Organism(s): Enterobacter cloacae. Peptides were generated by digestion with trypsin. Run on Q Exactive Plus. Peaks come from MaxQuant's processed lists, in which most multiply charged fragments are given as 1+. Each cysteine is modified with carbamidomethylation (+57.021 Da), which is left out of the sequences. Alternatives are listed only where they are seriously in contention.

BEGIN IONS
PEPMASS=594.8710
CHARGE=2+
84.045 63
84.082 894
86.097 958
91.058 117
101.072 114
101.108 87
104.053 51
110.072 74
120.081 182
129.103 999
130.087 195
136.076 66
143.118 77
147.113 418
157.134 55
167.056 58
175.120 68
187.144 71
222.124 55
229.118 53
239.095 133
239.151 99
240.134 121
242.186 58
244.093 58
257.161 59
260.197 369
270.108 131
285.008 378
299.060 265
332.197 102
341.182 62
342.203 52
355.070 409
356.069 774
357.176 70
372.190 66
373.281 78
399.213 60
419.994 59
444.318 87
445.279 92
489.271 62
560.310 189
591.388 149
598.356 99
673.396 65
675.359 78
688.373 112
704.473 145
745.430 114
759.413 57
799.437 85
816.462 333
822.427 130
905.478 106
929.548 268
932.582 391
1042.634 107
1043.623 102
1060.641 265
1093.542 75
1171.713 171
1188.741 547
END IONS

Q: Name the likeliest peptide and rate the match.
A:
  KQDIIFAILK | 99%

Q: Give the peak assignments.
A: 84.045 = immonium Q-NH3; 84.082 = immonium K-NH3; 86.097 = immonium L/I; 101.072 = immonium Q; 101.108 = a1; 120.081 = immonium F; 129.103 = y1-H2O; 130.087 = y1-NH3; 147.113 = y1; 229.118 = internal DI; 239.151 = b2-H2O; 240.134 = b2-NH3; 242.186 = y2-H2O; 244.093 = internal QD; 257.161 = b2; 260.197 = y2; 332.197 = internal IFA; 342.203 = internal DII; 357.176 = internal QDI; 372.190 = b3; 373.281 = y3; 444.318 = y4; 445.279 = internal IIFA; 489.271 = internal DIIF; 591.388 = y5; 598.356 = b5; 704.473 = y6; 745.430 = b6; 799.437 = b7-NH3; 816.462 = b7; 929.548 = b8; 932.582 = y8; 1042.634 = b9; 1043.623 = y9-NH3; 1060.641 = y9; 1188.741 = p

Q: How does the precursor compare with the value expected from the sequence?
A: -0.3 ppm, based on a calculated m/z of 594.8712.

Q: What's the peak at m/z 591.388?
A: Ion: y5. m/z: 591.388. Corresponds to the last 5 residues (FAILK), charge 1+.

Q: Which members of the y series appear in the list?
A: y1, y2, y3, y4, y5, y6, y8 and y9.